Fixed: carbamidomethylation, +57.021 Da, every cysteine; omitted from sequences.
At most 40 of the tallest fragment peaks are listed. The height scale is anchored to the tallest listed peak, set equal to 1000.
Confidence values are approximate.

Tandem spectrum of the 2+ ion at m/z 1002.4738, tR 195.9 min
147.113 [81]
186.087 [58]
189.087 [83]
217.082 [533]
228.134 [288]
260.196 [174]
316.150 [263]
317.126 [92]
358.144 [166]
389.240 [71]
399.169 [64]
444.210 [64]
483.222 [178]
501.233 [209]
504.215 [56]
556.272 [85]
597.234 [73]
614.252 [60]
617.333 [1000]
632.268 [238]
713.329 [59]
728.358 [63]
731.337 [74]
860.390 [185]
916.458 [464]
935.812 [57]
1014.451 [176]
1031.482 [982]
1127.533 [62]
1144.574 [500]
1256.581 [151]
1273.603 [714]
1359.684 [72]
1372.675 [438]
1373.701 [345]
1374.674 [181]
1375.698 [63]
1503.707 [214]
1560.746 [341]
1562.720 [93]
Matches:
1. SEVQGMVELN[Deamidated]GNQPMEIK - strong, 95%
Mods: deamidation on N10; Molecular formula: C83H138N22O31S2; Theoretical neutral mass: 2002.9340 Da; Mass error: -0.5 ppm; Matched intensity: 88%; Protein: Ubiquitin-like modifier-activating enzyme 1 (UBA1, P22314); Location: 251-268; Neutral mass: 2002.933 Da; Stretches of unproven order: S1-E2, G11-Q13, P14-M15
Peak assignments:
  617.333 y5
  1031.482 y9
  1273.603 y11
  217.082 b2
  1144.574 y10
  916.458 y8
  1372.675 y12
  1560.746 y14
  228.134 int. VQ
  316.150 b3
  632.268 b6
  1503.707 y13
  501.233 b5
  860.390 b8
  483.222 b5-H2O
  1014.451 y9-NH3
  260.196 y2
  358.144 int. PME
  1256.581 y11-NH3
  317.126 int. QGM
  189.087 a2
  147.113 y1
  731.337 b7
  389.240 y3
  444.210 b4
  728.358 y6-NH3
  1127.533 y10-NH3
  614.252 b6-H2O
  713.329 b7-H2O
  186.087 int. QG

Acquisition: Origin (species): Homo sapiens. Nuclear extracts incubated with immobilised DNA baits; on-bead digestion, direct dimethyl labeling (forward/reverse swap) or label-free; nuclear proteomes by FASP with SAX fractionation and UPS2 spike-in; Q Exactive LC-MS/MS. Fragmentation method: HCD.